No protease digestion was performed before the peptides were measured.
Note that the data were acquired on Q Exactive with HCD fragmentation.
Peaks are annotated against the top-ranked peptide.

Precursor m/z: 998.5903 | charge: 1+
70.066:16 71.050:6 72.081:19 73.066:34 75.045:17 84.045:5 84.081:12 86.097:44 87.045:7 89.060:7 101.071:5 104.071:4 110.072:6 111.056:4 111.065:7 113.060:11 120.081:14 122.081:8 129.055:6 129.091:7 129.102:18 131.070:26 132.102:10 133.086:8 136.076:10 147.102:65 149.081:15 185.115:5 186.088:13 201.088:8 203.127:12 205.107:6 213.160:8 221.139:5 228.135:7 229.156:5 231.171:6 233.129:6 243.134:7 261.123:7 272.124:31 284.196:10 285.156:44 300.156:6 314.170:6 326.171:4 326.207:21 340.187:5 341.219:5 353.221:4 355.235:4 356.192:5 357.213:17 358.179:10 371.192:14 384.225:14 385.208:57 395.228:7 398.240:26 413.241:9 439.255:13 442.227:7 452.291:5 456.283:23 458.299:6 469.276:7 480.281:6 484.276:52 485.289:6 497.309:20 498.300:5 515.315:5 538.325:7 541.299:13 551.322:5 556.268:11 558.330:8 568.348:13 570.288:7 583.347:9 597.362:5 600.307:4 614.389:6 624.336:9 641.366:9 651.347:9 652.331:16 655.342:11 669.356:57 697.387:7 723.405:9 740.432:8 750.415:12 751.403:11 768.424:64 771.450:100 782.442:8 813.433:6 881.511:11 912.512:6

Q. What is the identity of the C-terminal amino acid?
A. Residue: valine (V).

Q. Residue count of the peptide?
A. 10 residues in total.

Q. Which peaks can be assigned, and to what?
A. 72.081 [Imm-V]; 84.045 [Imm-E-H2O]; 86.097 [Imm-L/I]; 101.071 [Imm-Q]; 201.088 [b2]; 213.160 [y2-H2O]; 231.171 [y2]; 272.124 [b3]; 284.196 [int. ALV]; 285.156 [int. VGQ]; 314.170 [int. EAL]; 341.219 [int. QVL]; 357.213 [a4]; 384.225 [int. VGQV]; 385.208 [b4]; 398.240 [int. LVGQ]; 413.241 [int. EALV]; 456.283 [a5]; 458.299 [y4]; 484.276 [b5]; 515.315 [y5]; 541.299 [b6]; 597.362 [y6-NH3]; 614.389 [y6]; 641.366 [a7]; 651.347 [b7-H2O]; 652.331 [b7-NH3]; 669.356 [b7]; 740.432 [a8]; 750.415 [b8-H2O]; 751.403 [b8-NH3]; 768.424 [b8]; 881.511 [b9]

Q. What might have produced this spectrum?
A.
1. AEALVGQVLV	very high

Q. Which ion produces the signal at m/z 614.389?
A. m/z 614.389 is due to y6, that is, the last 6 residues (VGQVLV), charge 1+.

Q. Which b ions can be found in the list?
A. b2, b3, b4, b5, b6, b7, b8 and b9.